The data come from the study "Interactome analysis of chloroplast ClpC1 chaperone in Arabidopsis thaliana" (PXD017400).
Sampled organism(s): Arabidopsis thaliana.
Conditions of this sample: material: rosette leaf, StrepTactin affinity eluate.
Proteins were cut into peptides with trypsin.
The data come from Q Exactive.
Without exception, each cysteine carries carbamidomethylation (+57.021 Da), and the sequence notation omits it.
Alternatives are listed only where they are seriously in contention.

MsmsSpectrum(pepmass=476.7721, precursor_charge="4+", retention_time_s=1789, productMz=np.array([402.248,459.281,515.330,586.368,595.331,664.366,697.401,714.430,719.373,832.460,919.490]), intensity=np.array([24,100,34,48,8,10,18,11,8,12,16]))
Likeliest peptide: FKKDEAISIGTQALNLR [high]
Modified residues: none
Chemical formula: C84H142N24O26
Share of listed intensity explained: 59%
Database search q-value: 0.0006
Stretches of unproven order: F1-A6, I9-T11, N15-R17
Peak identities: y3 at 402.248, y4 at 515.330, y5 at 586.368, y6 at 714.430, b6 at 719.373, b7 at 832.460, b8 at 919.490, y6-NH3 at 697.401